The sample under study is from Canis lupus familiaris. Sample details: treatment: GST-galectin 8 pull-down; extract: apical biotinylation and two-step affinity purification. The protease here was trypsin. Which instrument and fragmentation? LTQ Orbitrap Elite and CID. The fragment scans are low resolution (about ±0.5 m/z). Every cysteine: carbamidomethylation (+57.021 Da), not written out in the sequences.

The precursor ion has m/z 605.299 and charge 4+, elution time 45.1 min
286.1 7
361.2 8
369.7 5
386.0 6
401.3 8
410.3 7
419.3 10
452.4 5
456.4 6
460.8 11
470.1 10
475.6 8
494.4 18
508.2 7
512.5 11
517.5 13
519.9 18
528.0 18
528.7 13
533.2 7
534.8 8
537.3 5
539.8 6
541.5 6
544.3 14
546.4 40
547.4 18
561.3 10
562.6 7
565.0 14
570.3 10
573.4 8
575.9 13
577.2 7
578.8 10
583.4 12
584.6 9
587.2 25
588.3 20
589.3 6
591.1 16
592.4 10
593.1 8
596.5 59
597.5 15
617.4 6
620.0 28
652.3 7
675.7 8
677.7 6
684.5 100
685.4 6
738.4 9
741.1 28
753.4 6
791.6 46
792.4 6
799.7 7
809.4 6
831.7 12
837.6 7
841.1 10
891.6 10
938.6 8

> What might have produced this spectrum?
  LDHSATIVTIEDEDENKFVSR (prob. 99%)

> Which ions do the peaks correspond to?
y11 2+ 684.5
y13 2+ 791.6
y10 2+ 620.0
y12 2+ 741.1
y12 3+ 494.4
b11 2+ 591.1
b10-H2O 2+ 517.5
b9 2+ 470.1
y14 2+ 841.1
b8 2+ 419.3
y14 3+ 561.3
b7 738.4
y3 361.2
b9 938.6
y4 508.2
b8 837.6
b7 2+ 369.7

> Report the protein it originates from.
Lymphocyte antigen 75 (CD302, A0A8C0N6J1), residues 1567 to 1587 (shared; other genes: 1).